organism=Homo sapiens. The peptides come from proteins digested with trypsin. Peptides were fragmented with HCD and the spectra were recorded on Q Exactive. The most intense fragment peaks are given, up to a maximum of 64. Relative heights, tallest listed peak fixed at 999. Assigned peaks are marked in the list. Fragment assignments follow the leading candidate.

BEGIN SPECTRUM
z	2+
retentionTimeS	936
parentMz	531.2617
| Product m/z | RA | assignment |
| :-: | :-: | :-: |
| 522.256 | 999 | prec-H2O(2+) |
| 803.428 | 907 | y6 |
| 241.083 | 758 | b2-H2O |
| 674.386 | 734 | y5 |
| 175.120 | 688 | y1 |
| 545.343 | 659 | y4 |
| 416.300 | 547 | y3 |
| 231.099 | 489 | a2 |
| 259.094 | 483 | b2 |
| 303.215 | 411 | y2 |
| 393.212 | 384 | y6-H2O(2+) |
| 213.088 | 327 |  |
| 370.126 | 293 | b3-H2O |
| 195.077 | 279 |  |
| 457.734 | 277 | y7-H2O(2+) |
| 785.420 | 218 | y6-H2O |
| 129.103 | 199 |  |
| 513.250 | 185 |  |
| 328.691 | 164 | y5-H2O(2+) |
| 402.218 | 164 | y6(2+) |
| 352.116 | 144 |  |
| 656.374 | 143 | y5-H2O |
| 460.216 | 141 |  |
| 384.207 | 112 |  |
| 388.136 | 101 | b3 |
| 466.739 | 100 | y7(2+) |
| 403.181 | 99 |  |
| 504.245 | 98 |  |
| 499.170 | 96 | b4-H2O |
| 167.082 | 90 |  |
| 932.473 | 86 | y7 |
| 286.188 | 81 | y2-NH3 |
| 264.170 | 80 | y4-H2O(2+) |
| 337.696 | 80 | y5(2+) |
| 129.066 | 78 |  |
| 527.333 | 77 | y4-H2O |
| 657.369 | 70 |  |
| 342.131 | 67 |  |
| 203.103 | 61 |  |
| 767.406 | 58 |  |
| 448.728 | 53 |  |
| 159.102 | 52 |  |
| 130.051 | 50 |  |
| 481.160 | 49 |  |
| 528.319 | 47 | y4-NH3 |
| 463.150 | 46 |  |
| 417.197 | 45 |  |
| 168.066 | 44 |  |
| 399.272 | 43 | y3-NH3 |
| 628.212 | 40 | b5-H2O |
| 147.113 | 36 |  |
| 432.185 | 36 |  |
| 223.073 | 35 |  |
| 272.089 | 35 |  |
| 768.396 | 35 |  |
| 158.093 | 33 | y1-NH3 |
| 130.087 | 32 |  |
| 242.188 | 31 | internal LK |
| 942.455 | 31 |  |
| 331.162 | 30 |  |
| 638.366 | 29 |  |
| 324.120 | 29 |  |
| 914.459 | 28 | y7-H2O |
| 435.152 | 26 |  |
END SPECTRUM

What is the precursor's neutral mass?
Subtract 1.00728 from the m/z and multiply the result by 2: 1060.509 Da.

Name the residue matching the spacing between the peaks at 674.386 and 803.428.
The gap comes to 129.042. The residue that fits is glutamate (E), residue mass 129.043.

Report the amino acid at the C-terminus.
Residue: arginine (R).

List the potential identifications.
EEEEELKR (99%)

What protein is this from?
Bargin (BARGIN, Q6ZT62), residues 201 to 208; it is shared, with other genes numbering 1.

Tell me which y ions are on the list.
y1, y2, y3, y4, y5, y6 and y7.

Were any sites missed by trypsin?
It contains 1, located after K7.